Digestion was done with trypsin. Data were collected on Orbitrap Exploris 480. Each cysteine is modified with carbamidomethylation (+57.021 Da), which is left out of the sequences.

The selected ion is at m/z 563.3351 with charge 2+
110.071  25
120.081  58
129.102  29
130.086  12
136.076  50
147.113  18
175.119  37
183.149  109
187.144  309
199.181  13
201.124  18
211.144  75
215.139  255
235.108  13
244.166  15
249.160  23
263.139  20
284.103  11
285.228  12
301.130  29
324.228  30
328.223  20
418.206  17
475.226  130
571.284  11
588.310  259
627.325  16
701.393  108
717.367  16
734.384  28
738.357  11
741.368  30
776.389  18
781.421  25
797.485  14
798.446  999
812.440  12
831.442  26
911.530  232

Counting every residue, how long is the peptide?
It contains 11 residues.

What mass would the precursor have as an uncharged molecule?
1124.656 Da, i.e. (m/z − 1.00728) × 2.

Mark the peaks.
175.119 = y1, 183.149 = internal-LP-CO, 187.144 = a2, 211.144 = internal-LP, 215.139 = b2, 324.228 = internal-ILP, 328.223 = b3, 418.206 = y4, 475.226 = y5, 571.284 = y6-NH3, 588.310 = y6, 701.393 = y7, 781.421 = y8-NH3, 798.446 = y8, 911.530 = y9

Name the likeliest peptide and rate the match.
{"TILPILGGGER": 0.99}

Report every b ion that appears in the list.
b2 and b3.

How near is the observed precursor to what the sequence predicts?
The calculated m/z comes out at 563.3350, for an error of +0.3 ppm.

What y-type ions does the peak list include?
y1, y4, y5, y6, y7, y8 and y9.

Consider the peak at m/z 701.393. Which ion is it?
The peak at m/z 701.393 is assigned to y7, which represents the last 7 residues (ILGGGER), charge 1+.